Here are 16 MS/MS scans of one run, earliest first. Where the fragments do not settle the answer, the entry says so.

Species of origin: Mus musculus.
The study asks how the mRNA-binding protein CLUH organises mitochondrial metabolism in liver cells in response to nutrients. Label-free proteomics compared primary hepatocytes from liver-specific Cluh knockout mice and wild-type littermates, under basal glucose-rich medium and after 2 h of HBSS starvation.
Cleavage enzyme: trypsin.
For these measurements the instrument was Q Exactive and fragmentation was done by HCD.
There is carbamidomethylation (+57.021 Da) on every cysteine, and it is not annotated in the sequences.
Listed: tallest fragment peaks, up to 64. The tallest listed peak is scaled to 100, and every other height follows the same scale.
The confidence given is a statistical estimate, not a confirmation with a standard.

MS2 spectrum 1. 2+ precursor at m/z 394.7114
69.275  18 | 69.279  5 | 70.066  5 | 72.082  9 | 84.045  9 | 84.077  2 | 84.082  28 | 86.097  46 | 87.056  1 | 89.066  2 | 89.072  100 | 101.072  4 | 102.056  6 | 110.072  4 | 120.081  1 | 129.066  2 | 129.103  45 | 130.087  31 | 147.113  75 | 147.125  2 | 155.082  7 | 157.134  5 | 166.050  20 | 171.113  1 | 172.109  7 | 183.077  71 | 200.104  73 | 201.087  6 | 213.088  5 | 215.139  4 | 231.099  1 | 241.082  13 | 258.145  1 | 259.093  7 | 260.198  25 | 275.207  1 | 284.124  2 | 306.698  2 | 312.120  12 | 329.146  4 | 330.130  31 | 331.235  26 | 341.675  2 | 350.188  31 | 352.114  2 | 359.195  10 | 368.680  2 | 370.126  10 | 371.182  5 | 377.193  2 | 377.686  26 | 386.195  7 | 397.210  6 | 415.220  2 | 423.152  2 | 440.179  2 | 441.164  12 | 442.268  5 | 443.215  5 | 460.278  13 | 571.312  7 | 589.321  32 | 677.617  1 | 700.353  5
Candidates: {"AQEEAIK": "50%", "AQEEALK": "50%"}
These differ only by I and L, which have the same mass.
Annotation (best match):
y1	147.113
b2	200.104
b2-NH3	183.077
Imm-L/I	86.097
y1-H2O	129.103
y5	589.321
y1-NH3	130.087
y6-H2O++	350.188
int(EEA)	330.130
Imm-K-NH3	84.082
y3	331.235
y2	260.198
y4	460.278
int(EE-H2O)	241.082
b4-NH3	441.164
b3-NH3	312.120
y6++	359.195
Imm-E-H2O	84.045
int(EE)	259.093
a2	172.109
precursor-NH3++	386.195
y5-H2O	571.312
Imm-E	102.056
int(EA)	201.087
y6-NH3	700.353
y4-H2O	442.268
int(EEAI)	443.215
Imm-Q	101.072
b3	329.146
b4-H2O	440.179
int(EE-CO)	231.099

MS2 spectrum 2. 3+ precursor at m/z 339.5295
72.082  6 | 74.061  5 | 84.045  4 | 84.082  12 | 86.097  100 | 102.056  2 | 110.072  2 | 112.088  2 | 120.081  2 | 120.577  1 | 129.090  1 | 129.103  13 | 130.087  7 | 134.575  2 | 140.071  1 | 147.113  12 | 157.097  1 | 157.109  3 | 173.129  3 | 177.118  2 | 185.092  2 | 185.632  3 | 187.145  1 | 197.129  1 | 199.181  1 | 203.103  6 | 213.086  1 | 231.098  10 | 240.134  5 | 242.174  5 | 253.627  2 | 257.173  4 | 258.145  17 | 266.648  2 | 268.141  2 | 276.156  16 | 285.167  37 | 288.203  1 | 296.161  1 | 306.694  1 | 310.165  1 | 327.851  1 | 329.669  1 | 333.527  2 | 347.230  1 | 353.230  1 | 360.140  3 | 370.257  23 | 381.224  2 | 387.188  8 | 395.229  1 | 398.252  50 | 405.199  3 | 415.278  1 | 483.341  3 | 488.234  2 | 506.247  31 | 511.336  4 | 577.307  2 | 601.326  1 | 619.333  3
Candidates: {"RQLITEEK": "99%"}
Annotation:
Imm-L/I	86.097
b3	398.252
b2	285.167
y4	506.247
a3	370.257
y2-H2O	258.145
y2	276.156
y1-H2O	129.103
Imm-K-NH3	84.082
y1	147.113
int(TE)	231.098
y3-H2O	387.188
y1-NH3	130.087
y3++	203.103
y1++	74.061
a2	257.173
b4	511.336
Imm-E-H2O	84.045
y5	619.333
y3	405.199
int(TEE)	360.140
a4	483.341
Imm-E	102.056
precursor-H2O+++	333.527
b3-NH3	381.224
y4++	253.627
y4-H2O	488.234
b2-NH3	268.141
Imm-R-NH3	112.088
b2-NH3++	134.575
b5++	306.694
y5++	310.165
int(TE-H2O)	213.086
y5-H2O	601.326

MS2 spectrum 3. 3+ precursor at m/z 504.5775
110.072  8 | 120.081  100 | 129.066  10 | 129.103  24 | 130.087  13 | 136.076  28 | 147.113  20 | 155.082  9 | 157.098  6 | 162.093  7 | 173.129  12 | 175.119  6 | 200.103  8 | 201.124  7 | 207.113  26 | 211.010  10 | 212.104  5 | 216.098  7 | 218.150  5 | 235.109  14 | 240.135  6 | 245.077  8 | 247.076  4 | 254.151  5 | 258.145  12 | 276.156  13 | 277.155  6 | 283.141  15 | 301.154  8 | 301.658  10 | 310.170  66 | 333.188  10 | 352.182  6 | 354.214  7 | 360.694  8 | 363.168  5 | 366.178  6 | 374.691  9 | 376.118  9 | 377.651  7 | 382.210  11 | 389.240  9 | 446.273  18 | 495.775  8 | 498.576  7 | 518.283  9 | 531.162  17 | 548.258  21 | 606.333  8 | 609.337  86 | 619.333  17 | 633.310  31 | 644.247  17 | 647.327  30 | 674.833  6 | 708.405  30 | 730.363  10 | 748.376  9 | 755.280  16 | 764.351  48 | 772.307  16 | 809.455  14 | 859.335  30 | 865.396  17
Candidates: {"YGRGNVTMDEIEK": "99%"}
Annotation:
y6	764.351
y5	633.310
b6	647.327
Imm-Y	136.076
y1-H2O	129.103
b5	548.258
y1	147.113
a6	619.333
y7	865.396
y1-NH3	130.087
y2	276.156
y2-H2O	258.145
b7-H2O	730.363
b7	748.376
int(MDE)	376.118
y3	389.240
b7++	374.691
y4	518.283
precursor-H2O+++	498.576
b7-NH3++	366.178
y12++	674.833

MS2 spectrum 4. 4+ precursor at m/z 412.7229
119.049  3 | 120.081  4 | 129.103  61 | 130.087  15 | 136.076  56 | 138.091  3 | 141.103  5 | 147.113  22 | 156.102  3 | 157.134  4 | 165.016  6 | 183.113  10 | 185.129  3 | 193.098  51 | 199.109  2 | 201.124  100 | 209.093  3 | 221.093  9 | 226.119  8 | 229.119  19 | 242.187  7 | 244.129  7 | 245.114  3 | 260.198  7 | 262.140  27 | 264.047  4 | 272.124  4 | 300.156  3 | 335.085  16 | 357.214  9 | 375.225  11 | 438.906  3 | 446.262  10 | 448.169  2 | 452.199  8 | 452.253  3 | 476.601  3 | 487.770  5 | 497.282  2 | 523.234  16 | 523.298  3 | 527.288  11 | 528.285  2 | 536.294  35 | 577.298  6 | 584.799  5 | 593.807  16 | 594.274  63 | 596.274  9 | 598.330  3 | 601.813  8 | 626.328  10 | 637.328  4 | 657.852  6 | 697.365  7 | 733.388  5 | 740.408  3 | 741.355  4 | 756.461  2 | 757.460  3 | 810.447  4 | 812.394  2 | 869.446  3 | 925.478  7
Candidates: {"GYLKDPARTAEALDK": "99%"}
Annotation:
int(LD-CO)	201.124
y1-H2O	129.103
Imm-Y	136.076
a2	193.098
y10++	536.294
y2	262.140
y1	147.113
int(LD)	229.119
y11++	593.807
y1-NH3	130.087
y3	375.225
y10-H2O++	527.288
int(PARTAE)	626.328
y4	446.262
b2	221.093
y3-H2O	357.214
b11++	601.813
y2-H2O	244.129
int(LK)	242.187
b5	577.298
y12++	657.852
y11-H2O++	584.799
y9++	487.770
int(AL-CO)	157.134
int(AEA)	272.124
b12++	637.328
y13+++	476.601
y2-NH3	245.114
int(ALD)	300.156
y12+++	438.906
int(AL)	185.129
y8++	452.253
b10-H2O++	528.285
int(PARTA)	497.282

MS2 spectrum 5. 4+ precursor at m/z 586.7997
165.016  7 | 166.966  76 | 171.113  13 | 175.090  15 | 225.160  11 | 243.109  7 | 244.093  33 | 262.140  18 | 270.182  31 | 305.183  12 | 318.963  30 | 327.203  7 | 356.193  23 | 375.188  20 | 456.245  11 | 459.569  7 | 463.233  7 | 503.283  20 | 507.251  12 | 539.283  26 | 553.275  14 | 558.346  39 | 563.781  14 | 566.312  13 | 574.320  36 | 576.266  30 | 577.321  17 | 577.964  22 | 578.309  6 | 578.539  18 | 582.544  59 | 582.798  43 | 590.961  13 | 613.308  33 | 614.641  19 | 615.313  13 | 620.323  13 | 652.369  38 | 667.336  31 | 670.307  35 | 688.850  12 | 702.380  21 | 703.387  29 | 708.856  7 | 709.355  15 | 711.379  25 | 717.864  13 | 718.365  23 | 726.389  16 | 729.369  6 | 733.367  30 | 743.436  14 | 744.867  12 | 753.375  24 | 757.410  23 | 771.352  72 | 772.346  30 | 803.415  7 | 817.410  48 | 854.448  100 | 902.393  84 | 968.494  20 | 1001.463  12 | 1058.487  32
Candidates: {"AAQRADLQNHLDTAQHALQDK": "99%"}
Annotation:
b8	854.448
precursor-NH3++++	582.544
b15++	817.410
precursor-NH3++++ M+1	582.798
y5	574.320
b6	613.308
int(QD)	244.093
b12++	667.336
b20+++	733.367
y6	711.379
b14++	753.375
y6++	356.193
b13++ M+1	718.365
y15+++	577.964
y4	503.283
b9	968.494
b17+++	614.641
y2	262.140
b7	726.389
b10++	553.275
y10++	563.781
b13++	717.864
y11++	620.323
b16+++	590.961
b14-NH3++	744.867
y12++	688.850
y12+++	459.569
b13-H2O++	708.856
int(QN)	243.109
Likely interfering peptide: LGVMTYSDTGK (2+), giving b2 171.113, b3 270.182, y3 305.183, y6 670.307, y7 771.352, y8 902.393, y9 1001.463, y10 1058.487

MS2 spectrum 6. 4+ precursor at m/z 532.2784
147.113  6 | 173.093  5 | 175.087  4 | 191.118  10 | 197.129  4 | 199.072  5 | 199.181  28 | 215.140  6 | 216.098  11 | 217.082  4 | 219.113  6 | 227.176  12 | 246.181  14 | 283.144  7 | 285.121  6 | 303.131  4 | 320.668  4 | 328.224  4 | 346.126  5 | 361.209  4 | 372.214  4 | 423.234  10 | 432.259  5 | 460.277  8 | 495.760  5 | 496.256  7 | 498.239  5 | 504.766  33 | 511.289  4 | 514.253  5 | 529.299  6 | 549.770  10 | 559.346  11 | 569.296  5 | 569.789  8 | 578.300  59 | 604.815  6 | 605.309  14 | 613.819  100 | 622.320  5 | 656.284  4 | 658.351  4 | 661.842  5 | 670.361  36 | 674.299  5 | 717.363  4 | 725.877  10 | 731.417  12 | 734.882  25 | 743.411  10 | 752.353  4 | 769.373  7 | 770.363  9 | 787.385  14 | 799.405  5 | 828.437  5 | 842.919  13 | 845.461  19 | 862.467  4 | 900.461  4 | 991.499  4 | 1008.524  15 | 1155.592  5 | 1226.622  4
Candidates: {"LITNSEEIAFYNGNKREK": "99%"}
Annotation:
y10++	613.819
y9++	578.300
y11++	670.361
y8++	504.766
a2	199.181
y12++	734.882
y7	845.461
y8	1008.524
y10-NH3++	605.309
b7	787.385
y14++	842.919
y6	731.417
b2	227.176
int(TN)	216.098
int(AF-CO)	191.118
y7++	423.234
y12-H2O++	725.877
b7-NH3	770.363
y9-NH3++	569.789
y8-NH3++	496.256
b7-H2O	769.373
int(IT)	215.140
y10-H2O++	604.815
b5	529.299
y1	147.113
int(TNS-H2O)	285.121
int(AF)	219.113
y11-NH3++	661.842
y13++	799.405
y3	432.259
y9-H2O++	569.296
y9	1155.592
y8-H2O++	495.760
int(SE-H2O)	199.072
y7-NH3	828.437
int(SEE)	346.126
int(TNS)	303.131
y8-NH3	991.499
int(SE)	217.082
b8	900.461
b3	328.224
y10	1226.622
b5-H2O	511.289
int(IT-H2O)	197.129

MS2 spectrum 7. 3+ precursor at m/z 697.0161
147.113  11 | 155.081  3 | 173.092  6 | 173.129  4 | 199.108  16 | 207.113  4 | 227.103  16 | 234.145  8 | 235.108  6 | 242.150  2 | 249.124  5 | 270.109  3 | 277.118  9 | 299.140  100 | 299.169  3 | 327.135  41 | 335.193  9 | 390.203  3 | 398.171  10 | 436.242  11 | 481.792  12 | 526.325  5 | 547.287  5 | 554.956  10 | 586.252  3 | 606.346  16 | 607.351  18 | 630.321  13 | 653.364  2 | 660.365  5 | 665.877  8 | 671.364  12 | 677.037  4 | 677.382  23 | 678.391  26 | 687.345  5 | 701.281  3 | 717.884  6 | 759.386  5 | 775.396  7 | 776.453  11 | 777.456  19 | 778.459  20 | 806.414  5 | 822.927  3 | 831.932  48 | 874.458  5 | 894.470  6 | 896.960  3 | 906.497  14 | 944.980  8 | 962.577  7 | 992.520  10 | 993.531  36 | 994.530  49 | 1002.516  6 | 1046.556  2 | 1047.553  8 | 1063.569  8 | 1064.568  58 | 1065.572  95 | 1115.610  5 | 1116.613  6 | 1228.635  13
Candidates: {"EAPEPMELDDPKRTGYIK": "90%"}
Annotation:
y14++	831.932
y16+++	630.321
y8++	481.792
y1	147.113
y16++	944.980
y8	962.577
y12++	717.884
a2	173.092
y14-H2O++	822.927
y11++	653.364

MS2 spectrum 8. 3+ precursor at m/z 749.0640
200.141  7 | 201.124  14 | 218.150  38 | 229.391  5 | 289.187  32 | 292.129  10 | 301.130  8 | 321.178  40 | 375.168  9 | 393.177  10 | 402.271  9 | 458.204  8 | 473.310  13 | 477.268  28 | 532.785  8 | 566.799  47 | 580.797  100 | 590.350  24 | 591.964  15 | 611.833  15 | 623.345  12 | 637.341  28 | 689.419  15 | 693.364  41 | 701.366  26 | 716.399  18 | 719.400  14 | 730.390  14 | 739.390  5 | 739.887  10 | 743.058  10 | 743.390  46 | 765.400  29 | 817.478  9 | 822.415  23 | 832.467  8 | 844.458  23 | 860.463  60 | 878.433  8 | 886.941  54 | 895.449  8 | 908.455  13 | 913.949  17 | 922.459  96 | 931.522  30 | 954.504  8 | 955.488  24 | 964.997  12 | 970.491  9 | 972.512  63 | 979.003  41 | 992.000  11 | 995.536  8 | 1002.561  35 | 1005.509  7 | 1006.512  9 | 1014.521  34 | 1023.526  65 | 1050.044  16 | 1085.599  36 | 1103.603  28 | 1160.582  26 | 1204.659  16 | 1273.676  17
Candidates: {"ISVRFQEYHIQQNEALAAK": "99%"}
Annotation:
b9++	580.797
b15++	922.459
b8	1023.526
y9	972.512
b7	860.463
b14++	886.941
precursor-NH3+++	743.390
b16++	979.003
y12++	693.364
y2	218.150
y10	1085.599
b17++	1014.521
y3	289.187
b12++	765.400
b10++	637.341
b9	1160.582
b11++	701.366
y9-NH3	955.488
b13++	822.415
y8	844.458
y7	716.399
b10	1273.676
b15-NH3++	913.949
b18++	1050.044
y11-H2O	1204.659
y11++	611.833
b2	201.124
y5	473.310
y16-NH3++	964.997
precursor-H2O+++	743.058
b8-NH3	1006.512
y4	402.271
b16-NH3++	970.491
b14-NH3++	878.433
a8	995.536
a7	832.467
y15++	895.449
y9-H2O	954.504
int(YH)	301.130
b8-H2O	1005.509
y2-H2O	200.141
Likely interfering peptide: SGFTTANQVLGVSSK (2+), giving b3 292.129, y3 321.178, b4 393.177, y5 477.268, y6 590.350, y7 689.419, y8 817.478, y9 931.522, y10 1002.561, y11 1103.603

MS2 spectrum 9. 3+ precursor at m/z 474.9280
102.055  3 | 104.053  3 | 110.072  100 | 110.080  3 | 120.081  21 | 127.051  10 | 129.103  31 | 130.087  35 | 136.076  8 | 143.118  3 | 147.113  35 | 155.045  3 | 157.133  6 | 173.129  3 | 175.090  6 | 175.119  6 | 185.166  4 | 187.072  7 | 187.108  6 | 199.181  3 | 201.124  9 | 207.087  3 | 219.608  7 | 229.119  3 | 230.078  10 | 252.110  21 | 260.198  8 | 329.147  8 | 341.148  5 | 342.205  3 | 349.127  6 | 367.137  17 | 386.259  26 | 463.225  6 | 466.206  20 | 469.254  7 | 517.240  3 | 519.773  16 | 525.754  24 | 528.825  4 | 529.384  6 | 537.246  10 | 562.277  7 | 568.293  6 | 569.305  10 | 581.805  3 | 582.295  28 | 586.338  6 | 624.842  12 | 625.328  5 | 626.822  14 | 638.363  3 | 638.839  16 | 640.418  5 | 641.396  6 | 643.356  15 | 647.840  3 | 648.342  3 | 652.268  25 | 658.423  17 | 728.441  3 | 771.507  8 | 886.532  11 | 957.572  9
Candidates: {"HNDVADLERLLK": "99%"}
Annotation:
Imm-H	110.072
y1-NH3	130.087
y1	147.113
y1-H2O	129.103
b10++	582.295
y6++	386.259
b6	652.268
b9++	525.754
b2	252.110
b4	466.206
y5	658.423
b3	367.137
b11++	638.839
y11++	643.356
y7	886.532
int(ND)	230.078
b5	537.246
int(DL-CO)	201.124
y8	957.572
int(NDV)	329.147
y6	771.507
y2	260.198
precursor-NH3+++	469.254
int(AD)	187.072
b3-H2O	349.127
y5-NH3	641.396
y4	529.384
y10++	586.338
y5-H2O	640.418
y9++	528.825
int(DL)	229.119
Imm-E	102.055
b9-NH3++	517.240

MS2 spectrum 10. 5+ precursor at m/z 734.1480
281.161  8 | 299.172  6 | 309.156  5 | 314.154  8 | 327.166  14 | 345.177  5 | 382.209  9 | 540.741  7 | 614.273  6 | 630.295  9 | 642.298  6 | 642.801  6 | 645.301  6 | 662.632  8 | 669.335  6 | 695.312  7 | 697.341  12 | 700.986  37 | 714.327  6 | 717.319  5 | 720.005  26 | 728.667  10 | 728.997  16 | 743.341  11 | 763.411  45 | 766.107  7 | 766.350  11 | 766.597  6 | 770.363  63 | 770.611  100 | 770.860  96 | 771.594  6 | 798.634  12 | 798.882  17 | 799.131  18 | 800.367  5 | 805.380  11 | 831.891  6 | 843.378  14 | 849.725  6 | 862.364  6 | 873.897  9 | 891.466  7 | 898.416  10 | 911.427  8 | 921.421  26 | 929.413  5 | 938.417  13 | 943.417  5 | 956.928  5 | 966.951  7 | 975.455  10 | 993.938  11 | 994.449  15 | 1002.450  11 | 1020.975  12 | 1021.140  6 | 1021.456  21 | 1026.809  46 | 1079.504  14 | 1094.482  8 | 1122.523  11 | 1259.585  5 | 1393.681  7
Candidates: {"GSTVMIPSYALHHDPQHWSEPEEFQPERFSK": "90%"}
Annotation:
y25+++	1026.809
y6	763.411
y17+++	720.005
y24+++	994.449
b4-H2O	327.166
y17++	1079.504
b18-NH3++	1020.975
y11++	697.341
y13++	805.380
y14++	898.416
y6++	382.209
y15++	966.951
y11	1393.681
y7	891.466
int(PSYALH)	669.335
y20+++	849.725
b4	345.177
Likely interfering peptide: TPQEFNPEHFLDDNHSFK (3+), giving b6 717.319, y7 862.364, b8 943.417, y8 975.455, y9 1122.523, y10 1259.585

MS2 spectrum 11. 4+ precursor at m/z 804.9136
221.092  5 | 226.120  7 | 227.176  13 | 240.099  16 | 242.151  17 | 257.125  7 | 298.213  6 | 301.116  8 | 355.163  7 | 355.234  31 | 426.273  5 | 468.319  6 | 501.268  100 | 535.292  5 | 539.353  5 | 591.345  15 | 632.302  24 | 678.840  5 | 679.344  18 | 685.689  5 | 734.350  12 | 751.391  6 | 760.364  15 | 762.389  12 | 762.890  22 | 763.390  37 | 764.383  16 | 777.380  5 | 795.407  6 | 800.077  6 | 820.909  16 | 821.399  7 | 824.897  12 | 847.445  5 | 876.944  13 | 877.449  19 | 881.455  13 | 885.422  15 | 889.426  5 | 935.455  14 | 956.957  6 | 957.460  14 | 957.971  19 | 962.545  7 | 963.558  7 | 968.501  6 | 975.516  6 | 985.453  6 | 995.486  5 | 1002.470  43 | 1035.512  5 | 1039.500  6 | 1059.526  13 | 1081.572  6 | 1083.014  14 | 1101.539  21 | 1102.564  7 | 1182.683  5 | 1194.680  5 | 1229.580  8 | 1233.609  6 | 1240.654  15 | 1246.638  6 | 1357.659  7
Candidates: {"LLQIAGISPHGNALGASMQQQVNQQMPQEK": "90%"}
Annotation:
y4	501.268
y8	1002.470
b3	355.234
y5	632.302
y9	1101.539
y11++	679.344
int(IAG)	242.151
y6	760.364
b2	227.176
y12-H2O++	734.350
y10	1229.580
y11	1357.659
int(PQE)	355.163
y8-NH3	985.453
b4	468.319
int(LQIA)	426.273
b5	539.353

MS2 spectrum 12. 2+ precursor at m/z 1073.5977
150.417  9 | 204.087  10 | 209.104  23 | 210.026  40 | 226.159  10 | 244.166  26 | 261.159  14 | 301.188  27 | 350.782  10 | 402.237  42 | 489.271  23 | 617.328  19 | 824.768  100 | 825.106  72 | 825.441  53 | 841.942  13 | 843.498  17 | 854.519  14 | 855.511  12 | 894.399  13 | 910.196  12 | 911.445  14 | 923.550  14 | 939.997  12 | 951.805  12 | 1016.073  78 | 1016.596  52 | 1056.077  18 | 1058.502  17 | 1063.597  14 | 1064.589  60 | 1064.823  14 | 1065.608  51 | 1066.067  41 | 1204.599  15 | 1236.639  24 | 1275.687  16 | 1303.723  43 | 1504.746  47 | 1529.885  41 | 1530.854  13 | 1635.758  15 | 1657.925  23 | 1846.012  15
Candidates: {"DLVRAVSIQTGYLIQSTGPK": "90%"}
Annotation:
y19++	1016.073
precursor-H2O++	1064.589
b10-H2O	1065.608
b12	1303.723
y4	402.237
b14	1529.885
y3	301.188
y2	244.166
y5	489.271
b15	1657.925
y6	617.328
y8	843.498
b17	1846.012
b8	854.519
y10	1063.597

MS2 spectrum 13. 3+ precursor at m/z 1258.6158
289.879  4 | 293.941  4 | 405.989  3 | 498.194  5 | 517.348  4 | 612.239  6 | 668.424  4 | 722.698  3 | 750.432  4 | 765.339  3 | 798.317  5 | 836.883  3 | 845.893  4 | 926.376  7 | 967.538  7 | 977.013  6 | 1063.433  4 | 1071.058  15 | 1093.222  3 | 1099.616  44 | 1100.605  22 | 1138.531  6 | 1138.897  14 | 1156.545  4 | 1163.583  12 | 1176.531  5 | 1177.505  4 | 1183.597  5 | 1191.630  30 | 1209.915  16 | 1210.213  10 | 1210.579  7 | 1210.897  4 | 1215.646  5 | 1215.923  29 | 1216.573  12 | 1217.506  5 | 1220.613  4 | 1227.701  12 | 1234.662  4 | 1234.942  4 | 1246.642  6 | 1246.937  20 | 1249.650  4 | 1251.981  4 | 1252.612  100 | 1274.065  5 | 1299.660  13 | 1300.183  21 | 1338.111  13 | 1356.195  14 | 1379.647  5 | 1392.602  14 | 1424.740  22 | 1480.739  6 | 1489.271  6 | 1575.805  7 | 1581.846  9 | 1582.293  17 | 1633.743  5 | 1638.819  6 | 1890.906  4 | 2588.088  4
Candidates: {"EGSSHNWQHITDQIGMFCFTGLKPEQVERLTK": "90%"}
Annotation:
precursor-H2O+++	1252.612
y9	1099.616
y20++	1191.630
y24++	1424.740
y18++	1071.058
y23++	1356.195
b12	1392.602
y22++	1299.660
b23++	1338.111
y10	1227.701
b8	926.376
y16++	977.013
y27++	1638.819
b6	612.239
b22++	1274.065
b10	1176.531
b14	1633.743
b21++	1217.506
b5	498.194
b7	798.317
y4	517.348
b9	1063.433
b15++	845.893
b15-H2O++	836.883

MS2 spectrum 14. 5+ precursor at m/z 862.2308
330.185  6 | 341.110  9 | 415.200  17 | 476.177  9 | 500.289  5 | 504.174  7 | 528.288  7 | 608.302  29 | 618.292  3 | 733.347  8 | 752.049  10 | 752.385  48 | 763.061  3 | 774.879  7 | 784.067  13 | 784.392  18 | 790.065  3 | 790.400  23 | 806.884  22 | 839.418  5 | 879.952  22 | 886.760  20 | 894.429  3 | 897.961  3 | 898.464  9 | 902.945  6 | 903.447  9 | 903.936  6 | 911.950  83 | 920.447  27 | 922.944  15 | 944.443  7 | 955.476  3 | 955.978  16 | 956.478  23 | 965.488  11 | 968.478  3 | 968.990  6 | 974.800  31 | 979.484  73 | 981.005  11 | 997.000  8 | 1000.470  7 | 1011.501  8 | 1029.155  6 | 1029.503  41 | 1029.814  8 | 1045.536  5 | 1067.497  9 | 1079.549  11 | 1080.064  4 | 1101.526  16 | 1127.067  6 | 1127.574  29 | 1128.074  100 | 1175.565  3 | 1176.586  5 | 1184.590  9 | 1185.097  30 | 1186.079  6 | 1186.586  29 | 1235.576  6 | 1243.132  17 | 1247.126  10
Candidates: {"AFVTHGGANGVYEAIYHGIPM(+15.99)IGIPLFGEQHDNIAHM(+15.99)VAK": "90%"}
Annotation:
y16++	911.950
b19++	979.484
b23++	1186.586
y16+++	608.302
y16-CH4SO++	879.952
y14++	806.884
b24++	1243.132
int(GIPM(+15.99))	415.200
b21++	1101.526
b18++	922.944
y21+++	784.067
y16-NH3++	903.447
b11	1011.501
y18++	997.000
y13++	733.347
int(PM(+15.99)IGI)	528.288
y14-CH4SO++	774.879
y20++	1127.067
y16-H2O++	902.945
y17++	968.478
b17++	894.429

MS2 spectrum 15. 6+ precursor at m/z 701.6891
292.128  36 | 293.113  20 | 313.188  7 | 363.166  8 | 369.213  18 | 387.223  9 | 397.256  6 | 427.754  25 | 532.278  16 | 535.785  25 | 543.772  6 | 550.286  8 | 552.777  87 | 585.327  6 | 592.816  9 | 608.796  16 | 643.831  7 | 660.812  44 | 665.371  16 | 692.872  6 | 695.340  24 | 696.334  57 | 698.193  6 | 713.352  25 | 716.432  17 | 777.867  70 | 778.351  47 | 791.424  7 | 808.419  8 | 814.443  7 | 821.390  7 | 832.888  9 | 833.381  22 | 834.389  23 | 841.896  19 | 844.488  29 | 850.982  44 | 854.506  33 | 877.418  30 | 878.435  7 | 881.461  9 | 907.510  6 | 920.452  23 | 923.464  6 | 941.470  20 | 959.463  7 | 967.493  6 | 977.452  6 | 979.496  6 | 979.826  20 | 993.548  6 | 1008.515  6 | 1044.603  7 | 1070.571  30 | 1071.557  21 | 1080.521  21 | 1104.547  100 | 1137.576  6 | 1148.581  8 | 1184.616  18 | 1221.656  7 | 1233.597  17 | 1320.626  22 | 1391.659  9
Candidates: {"TALTYYLDITNPPRTNVLYELAQYASEPSEQEHLHK": "90%"}
Annotation:
y9	1104.547
y9++	552.777
y13++	777.867
y12++	696.334
y11++	660.812
int(QY)	292.128
y15++	877.418
b6	713.352
b6-H2O	695.340
y7	920.452
y11	1320.626
y14-NH3++	833.381
int(YE)	293.113
y25+++ M+1	979.826
b8	941.470
y14++	841.896
b4-H2O	369.213
y10	1233.597
b5-H2O	532.278
int(PPRTNV)	665.371
b4	387.223
y12	1391.659
y14-H2O++	832.888
b5	550.286
int(AQY)	363.166
b7-H2O	808.419
int(LAQ)	313.188
y6	791.424
b8-H2O	923.464
y9-H2O++	543.772
y3	397.256
b10-H2O	1137.576
b17++	967.493
y25+++	979.496

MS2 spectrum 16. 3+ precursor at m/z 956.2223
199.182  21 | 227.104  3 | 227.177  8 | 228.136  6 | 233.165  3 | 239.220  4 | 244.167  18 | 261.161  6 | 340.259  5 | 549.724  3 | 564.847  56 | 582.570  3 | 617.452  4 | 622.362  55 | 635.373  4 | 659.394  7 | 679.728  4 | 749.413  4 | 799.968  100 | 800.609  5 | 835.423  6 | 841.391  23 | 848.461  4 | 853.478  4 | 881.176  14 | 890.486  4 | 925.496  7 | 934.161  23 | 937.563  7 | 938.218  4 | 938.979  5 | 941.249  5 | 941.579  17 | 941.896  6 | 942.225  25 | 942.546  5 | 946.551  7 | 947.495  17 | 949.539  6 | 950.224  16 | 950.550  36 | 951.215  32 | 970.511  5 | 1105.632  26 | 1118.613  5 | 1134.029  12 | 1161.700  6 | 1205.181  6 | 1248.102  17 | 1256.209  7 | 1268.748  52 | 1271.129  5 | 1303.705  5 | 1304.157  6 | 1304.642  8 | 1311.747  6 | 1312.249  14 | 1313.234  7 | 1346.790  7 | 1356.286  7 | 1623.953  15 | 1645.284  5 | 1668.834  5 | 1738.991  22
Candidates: {"IILTAQPFRLDLLEDRSLLLSVNAR": "90%"}
Annotation:
y14++	799.968
y10++	564.847
y11++	622.362
b11	1268.748
precursor-NH3+++	950.550
y19-NH3++	1105.632
b15	1738.991
a2	199.182
precursor-H2O+++	950.224
b14	1623.953
y23-NH3++	1312.249
b2	227.177
b24++	1346.790
y6	659.394
y21-NH3++	1205.181
y23-H2O++	1311.747
b3	340.259
y15-H2O++	848.461